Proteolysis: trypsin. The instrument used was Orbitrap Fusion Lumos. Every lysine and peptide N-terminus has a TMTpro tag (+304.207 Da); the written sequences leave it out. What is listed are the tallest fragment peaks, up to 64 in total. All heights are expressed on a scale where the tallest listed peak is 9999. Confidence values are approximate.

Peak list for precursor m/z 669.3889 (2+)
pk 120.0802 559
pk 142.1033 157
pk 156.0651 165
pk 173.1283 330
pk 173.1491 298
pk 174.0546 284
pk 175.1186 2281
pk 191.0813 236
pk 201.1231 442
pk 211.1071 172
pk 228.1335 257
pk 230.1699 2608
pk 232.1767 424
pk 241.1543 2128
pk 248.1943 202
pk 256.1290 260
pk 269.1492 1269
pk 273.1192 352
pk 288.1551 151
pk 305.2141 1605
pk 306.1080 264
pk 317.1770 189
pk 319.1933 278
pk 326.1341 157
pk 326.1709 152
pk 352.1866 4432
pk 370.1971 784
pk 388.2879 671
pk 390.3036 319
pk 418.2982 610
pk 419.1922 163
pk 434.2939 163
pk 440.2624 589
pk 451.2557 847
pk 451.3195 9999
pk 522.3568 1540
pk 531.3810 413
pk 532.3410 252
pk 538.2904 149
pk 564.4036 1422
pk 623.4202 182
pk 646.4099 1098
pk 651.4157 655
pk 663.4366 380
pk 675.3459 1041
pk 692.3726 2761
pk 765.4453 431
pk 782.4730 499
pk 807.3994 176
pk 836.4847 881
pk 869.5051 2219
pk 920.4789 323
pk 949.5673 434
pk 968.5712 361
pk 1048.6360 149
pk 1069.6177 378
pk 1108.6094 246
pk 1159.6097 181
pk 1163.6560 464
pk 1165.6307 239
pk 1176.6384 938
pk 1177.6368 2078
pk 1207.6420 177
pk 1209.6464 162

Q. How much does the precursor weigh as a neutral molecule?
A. The value is 1336.763 Da, the product of (m/z − 1.00728) and 2.

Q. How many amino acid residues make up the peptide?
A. It contains 8 residues.

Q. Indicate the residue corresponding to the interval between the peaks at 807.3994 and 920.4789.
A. The spacing comes out at 113.0795. That corresponds to leucine or isoleucine (L/I), residue mass 113.0841.

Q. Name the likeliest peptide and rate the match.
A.
* LLDW(+3.99)LVDR, probability 0.90

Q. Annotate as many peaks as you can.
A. 175.1186 [y1] | 273.1192 [y2-17] | 305.2141 [cleaved tag] | 390.3036 [a1] | 418.2982 [b1] | 419.1922 [int LDW(+3.99)] | 531.3810 [b2] | 646.4099 [b3] | 675.3459 [y5-17] | 692.3726 [y5] | 807.3994 [y6] | 836.4847 [b4] | 920.4789 [y7] | 949.5673 [b5] | 1048.6360 [b6] | 1163.6560 [b7]

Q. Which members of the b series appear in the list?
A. b1, b2, b3, b4, b5, b6 and b7.

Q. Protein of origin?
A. CDK5 regulatory subunit-associated protein 3 (Cdk5rap3, Q99LM2), residues 16 to 23.